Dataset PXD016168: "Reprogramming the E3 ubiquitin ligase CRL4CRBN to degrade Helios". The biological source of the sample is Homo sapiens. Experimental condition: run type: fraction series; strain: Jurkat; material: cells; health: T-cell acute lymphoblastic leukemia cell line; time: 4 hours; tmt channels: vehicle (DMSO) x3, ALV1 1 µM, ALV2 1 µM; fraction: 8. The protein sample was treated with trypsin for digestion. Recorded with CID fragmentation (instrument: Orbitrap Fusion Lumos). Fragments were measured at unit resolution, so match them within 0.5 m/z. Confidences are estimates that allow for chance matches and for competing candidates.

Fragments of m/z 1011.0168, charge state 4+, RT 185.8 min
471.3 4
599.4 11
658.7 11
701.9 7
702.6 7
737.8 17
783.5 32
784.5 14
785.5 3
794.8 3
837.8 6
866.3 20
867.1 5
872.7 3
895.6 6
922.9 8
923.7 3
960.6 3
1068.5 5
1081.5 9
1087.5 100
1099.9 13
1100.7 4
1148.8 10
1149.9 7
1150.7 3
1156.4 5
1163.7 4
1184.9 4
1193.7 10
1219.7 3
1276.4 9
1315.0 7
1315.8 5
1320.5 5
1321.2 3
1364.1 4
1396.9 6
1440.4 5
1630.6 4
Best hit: (+229.16)-QIQPSPPWSYDQSYQYLGSIASPSVHPATPISPGR
Probability: 0.90
PTMs: a TMT 6/10/11-plex tag on the N-terminus | Precursor mass error: +2.7 ppm | Explained intensity: 47% | Backbone bonds with an ion: 13 of 34 | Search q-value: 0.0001 | Measured neutral mass: 4040.038 Da | Residues whose order the peaks leave open: Q1-I2, P4-S5, P6-W8, S9-Y10, D11-Y14, Q15-Y16, S19-I20, P23-H26, P27-R35
Interpreted peaks:
| m/z | ion |
|---|---|
| 471.3 | b2+ |
| 599.4 | b3+ |
| 658.7 | y13++ |
| 701.9 | y14++ |
| 737.8 | y15++ |
| 783.5 | b5+ |
| 784.5 | b5+ 13C |
| 837.8 | y17++ |
| 866.3 | y18++ |
| 895.6 | y9+ |
| 922.9 | y19++ |
| 960.6 | b7-NH3+ |
| 1068.5 | y21++ |
| 1099.9 | b16++ |
| 1156.4 | b17++ |
| 1163.7 | b8+ |
| 1315.0 | y25++ |
| 1320.5 | b21++ |
| 1364.1 | b22++ |